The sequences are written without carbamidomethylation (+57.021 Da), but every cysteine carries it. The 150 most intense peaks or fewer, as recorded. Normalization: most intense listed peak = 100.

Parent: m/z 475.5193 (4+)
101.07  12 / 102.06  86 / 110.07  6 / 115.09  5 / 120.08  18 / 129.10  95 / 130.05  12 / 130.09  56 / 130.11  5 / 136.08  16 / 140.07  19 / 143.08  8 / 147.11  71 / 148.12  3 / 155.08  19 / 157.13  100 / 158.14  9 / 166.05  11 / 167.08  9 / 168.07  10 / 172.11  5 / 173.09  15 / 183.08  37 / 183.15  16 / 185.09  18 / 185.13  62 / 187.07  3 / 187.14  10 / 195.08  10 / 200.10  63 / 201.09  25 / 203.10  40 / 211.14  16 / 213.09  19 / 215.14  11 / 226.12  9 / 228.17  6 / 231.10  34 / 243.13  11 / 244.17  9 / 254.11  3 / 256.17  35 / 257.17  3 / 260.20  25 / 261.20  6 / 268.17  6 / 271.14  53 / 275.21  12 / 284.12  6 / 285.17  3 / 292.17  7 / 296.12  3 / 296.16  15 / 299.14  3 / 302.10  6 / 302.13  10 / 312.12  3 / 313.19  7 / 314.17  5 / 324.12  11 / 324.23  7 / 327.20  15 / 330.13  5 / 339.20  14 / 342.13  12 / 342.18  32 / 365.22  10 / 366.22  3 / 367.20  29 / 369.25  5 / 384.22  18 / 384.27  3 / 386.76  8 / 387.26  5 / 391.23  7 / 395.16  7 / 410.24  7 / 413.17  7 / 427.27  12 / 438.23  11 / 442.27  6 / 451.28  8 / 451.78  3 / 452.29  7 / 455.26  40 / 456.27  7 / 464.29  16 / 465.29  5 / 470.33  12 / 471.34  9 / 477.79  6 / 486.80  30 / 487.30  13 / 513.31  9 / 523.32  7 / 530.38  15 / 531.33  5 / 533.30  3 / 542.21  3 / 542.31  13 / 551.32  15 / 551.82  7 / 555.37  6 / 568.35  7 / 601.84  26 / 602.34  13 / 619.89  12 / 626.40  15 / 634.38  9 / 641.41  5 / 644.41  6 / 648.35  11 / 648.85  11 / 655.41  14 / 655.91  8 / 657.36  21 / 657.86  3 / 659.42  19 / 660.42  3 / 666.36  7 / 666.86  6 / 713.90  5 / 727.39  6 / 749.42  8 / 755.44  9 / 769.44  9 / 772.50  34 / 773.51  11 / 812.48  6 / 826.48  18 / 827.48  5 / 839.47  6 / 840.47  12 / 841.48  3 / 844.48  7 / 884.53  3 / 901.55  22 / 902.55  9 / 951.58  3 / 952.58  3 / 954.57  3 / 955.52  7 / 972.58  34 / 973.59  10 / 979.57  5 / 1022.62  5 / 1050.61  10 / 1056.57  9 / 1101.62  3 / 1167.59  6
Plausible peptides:
1. AQALAIETEAELERVKK (prob. 99%)
Modifications: none | Calculated monoisotopic mass: 1898.0473 Da | Backbone bonds with an ion: 14 of 16 | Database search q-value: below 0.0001 | Organism: Mus musculus | Order not shown by the fragments: A1-Q2, R14-V15
Identified fragments:
m/z 101.07: imm. Q
m/z 102.06: imm. E
m/z 129.10: y1-H2O
m/z 130.09: y1-NH3
m/z 130.11: y1-H2O 13C
m/z 147.11: y1
m/z 148.12: y1 13C
m/z 172.11: a2
m/z 183.08: b2-NH3
m/z 200.10: b2
m/z 254.11: b3-NH3
m/z 256.17: int ALA
m/z 257.17: int ALA 13C
m/z 271.14: b3
m/z 275.21: y2
m/z 284.12: int TEA-H2O
m/z 296.16: int AIE-H2O
m/z 302.13: int TEA
m/z 312.12: int EAE-H2O
m/z 313.19: int QAL
m/z 314.17: int AIE
m/z 330.13: int EAE
m/z 366.22: b4-H2O
m/z 367.20: b4-NH3
m/z 369.25: int ALAI
m/z 384.22: b4
m/z 384.27: int RVK
m/z 386.76: y6(2+)
m/z 387.26: y6(2+) 13C
m/z 427.27: a5
m/z 438.23: b5-NH3
m/z 442.27: y7-H2O(2+)
m/z 451.28: y7(2+)
m/z 451.78: y7(2+) 13C
m/z 455.26: b5
m/z 456.27: b5 13C
m/z 477.79: y8-H2O(2+)
m/z 486.80: y8(2+)
m/z 487.30: y8(2+) 13C
m/z 513.31: int ERVK
m/z 530.38: y4
m/z 542.31: y9-H2O(2+)
m/z 551.32: y9(2+)
m/z 551.82: y9(2+) 13C
m/z 568.35: b6
m/z 601.84: y10(2+)
m/z 602.34: y10(2+) 13C
m/z 641.41: y5-H2O
m/z 657.36: y11-H2O(2+)
m/z 657.86: y11-H2O(2+) 13C
m/z 659.42: y5
m/z 660.42: y5 13C
m/z 666.36: y11(2+)
m/z 666.86: y11(2+) 13C
m/z 713.90: y12-H2O(2+)
m/z 749.42: y13-H2O(2+)
m/z 772.50: y6
m/z 773.51: y6 13C
m/z 884.53: y7-NH3
m/z 901.55: y7
m/z 902.55: y7 13C
m/z 954.57: y8-H2O
m/z 972.58: y8
m/z 973.59: y8 13C
m/z 1101.62: y9

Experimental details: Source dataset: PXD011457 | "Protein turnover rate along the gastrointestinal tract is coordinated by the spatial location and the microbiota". The sample analysed here came from Mus musculus. The digest was prepared with trypsin. Which fragmentation method? HCD.